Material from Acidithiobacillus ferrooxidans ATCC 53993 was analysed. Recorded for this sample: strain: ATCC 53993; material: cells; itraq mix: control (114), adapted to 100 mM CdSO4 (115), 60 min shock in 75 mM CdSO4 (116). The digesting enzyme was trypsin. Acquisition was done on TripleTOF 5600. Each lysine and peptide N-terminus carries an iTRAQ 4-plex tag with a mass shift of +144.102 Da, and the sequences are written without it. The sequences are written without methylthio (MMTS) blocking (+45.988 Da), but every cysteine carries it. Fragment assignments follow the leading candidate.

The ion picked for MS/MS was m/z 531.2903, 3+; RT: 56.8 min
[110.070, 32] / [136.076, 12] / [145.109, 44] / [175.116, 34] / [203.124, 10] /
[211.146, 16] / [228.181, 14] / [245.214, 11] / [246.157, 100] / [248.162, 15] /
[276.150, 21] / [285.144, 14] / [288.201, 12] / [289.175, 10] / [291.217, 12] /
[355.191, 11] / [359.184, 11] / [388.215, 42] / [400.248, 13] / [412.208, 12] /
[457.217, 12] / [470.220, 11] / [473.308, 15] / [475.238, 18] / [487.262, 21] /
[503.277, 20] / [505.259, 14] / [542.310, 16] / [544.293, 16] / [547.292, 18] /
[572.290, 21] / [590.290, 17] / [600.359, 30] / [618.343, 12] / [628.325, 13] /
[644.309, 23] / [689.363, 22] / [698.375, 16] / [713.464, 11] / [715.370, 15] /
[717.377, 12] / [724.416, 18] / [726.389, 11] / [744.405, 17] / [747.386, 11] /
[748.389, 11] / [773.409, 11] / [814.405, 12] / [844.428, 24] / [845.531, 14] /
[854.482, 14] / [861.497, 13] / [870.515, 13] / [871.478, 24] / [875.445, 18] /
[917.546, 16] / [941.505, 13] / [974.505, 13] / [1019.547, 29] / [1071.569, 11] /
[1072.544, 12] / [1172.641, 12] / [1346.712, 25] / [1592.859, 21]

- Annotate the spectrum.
  y1: 175.116
y2: 246.157
y6: 845.531
b1: 276.150
b3: 503.277
b6: 1019.547
b9: 1346.712
cleaved tag: 145.109

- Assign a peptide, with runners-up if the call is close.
  MVQEDKVLDAR - firm, 99%